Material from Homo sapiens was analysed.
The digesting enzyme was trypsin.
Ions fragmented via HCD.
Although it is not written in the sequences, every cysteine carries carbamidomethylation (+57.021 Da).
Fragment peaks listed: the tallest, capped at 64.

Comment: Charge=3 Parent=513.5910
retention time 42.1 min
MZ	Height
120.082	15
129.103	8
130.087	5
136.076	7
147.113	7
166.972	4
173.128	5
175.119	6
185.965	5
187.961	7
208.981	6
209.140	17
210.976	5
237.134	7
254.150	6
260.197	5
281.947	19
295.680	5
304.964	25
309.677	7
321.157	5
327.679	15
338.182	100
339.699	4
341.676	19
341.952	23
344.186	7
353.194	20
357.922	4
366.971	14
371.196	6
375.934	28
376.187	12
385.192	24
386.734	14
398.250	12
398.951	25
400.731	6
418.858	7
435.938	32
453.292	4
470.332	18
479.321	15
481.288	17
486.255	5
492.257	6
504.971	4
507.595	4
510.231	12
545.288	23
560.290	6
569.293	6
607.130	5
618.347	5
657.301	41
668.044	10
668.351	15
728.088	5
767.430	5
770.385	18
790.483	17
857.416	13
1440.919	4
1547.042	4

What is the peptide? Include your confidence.
RQLM[Oxidation]HSLFGDYR (0.99)

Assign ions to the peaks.
120.082  imm F
136.076  imm Y
175.119  y1
321.157  y2-NH3
338.182  y2
341.676  b5^2
376.187  b6-H2O^2
385.192  b6^2
398.250  b3
481.288  b4-CH4SO
492.257  p-CH4SO^3
510.231  y4
545.288  b4
618.347  b5-CH4SO
657.301  y5
770.385  y6
857.416  y7

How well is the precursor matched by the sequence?
The m/z should be 513.5893 in theory, so the error is +3.4 ppm.

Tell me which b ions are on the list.
b3, b4, b5 and b6.